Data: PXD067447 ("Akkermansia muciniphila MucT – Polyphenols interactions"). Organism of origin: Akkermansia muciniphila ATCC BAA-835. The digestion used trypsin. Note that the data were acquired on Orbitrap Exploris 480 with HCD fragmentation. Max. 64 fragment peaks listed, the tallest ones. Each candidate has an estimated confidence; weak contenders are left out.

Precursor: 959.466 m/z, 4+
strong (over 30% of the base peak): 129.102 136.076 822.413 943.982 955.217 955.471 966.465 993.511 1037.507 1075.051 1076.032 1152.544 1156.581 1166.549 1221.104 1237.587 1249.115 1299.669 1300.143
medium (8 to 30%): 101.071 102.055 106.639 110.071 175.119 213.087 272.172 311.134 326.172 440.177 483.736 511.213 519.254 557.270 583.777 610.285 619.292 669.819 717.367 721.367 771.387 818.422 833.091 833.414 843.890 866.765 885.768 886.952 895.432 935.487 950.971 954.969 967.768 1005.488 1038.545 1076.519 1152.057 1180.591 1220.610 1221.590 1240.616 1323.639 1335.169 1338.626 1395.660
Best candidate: [Gln->pyro-Glu]-QAQEAVREAAEATGQYYVNHRWLGGMLTNMSTIR, very high, 99%
Mods: cyclisation to pyroglutamate on the N-terminus | Chemical formula: C165H256N50O52S2 | Monoisotopic mass: 3833.8366 Da | Intensity explained: 72% | Cleavages seen: 22 of 33 | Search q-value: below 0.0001 | Protein match: Small ribosomal subunit protein uS2 (rpsB, B2UPX6) | Protein positions: 75-108 | Protein's organism: Akkermansia muciniphila | Precursor neutral mass: 3833.835 Da
Peak annotations: 1075.051 (y18^2+) | 1156.581 (y19^2+) | 955.471 (precursor-NH3^4+ 13C) | 955.217 (precursor-NH3^4+) | 1249.115 (y21^2+) | 1166.549 (b11) | 993.511 (y17^2+) | 1037.507 (b10) | 943.982 (y16^2+) | 1221.104 (y20^2+ 13C) | 1237.587 (b12) | 136.076 (Imm-Y) | 966.465 (b9) | 822.413 (y7) | 583.777 (b11^2+) | 519.254 (b10^2+) | 1220.610 (y20^2+) | 866.765 (y22^3+) | 110.071 (Imm-H) | 843.890 (b16^2+) | 1180.591 (y11) | 511.213 (b5) | 954.969 (precursor-H2O^4+) | 833.091 (y21^3+) | 311.134 (b3) | 771.387 (y19^3+) | 1240.616 (y21-NH3^2+) | 101.071 (Imm-Q) | 440.177 (b4) | 886.952 (y15^2+) | 102.055 (Imm-E) | 669.819 (b13^2+) | 885.768 (b23^3+) | 610.285 (b6) | 483.736 (b9^2+) | 1338.626 (b13) | 619.292 (b12^2+) | 818.422 (y14^2+) | 721.367 (y6) | 895.432 (b8) | 175.119 (y1) | 935.487 (y8) | 1395.660 (b14) | 1335.169 (y23^2+)